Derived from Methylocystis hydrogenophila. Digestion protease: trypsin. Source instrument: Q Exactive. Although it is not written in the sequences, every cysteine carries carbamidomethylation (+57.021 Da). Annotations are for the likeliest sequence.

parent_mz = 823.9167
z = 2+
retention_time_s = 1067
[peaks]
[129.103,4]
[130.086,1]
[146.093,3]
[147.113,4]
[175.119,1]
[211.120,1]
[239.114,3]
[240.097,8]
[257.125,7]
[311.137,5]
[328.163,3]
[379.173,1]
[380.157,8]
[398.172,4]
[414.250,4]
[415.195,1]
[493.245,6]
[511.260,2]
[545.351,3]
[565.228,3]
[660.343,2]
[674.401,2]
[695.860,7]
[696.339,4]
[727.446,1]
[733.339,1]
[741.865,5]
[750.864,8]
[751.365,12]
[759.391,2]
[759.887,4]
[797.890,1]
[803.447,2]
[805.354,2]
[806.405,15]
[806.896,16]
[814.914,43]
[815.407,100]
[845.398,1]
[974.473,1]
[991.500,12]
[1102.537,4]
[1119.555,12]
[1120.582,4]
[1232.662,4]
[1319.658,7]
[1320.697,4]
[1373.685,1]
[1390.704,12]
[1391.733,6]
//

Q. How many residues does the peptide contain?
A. Peptide length = 14 residues.

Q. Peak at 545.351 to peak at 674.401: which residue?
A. For a gap of 129.050, the match is glutamate (E), with residue mass 129.043.

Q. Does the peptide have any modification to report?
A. Nope.

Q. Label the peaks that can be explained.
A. 147.113 [y1 +K] | 545.351 [y4 +RNK] | 674.401 [y5 +E] | 803.447 [y6 +E] | 991.500 [y8 +GM] | 1119.555 [y9 +Q] | 1232.662 [y10 +I] | 1319.658 [y11 +S] | 660.343 [y11++] | 1390.704 [y12 +A] | 695.860 [y12++] | 759.887 [y13++ +Q] | 257.125 [b2 +QQ] | 328.163 [b3 +A] | 415.195 [b4 +S] | 750.864 [b13++] | 129.103 [y1-H2O] | 130.086 [y1-NH3] | 974.473 [y8-NH3] | 1102.537 [y9-NH3] | 1373.685 [y12-NH3] | 751.365 [y13-NH3++] | 239.114 [b2-H2O] | 240.097 [b2-NH3] | 311.137 [b3-NH3] | 398.172 [b4-NH3] | 511.260 [b5-NH3] | 696.339 [b7-NH3] | 741.865 [b13-H2O++] | 814.914 [parent-H2O++] | 815.407 [parent-NH3++]

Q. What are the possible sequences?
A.
  QQASIQGMEERNKK | 99%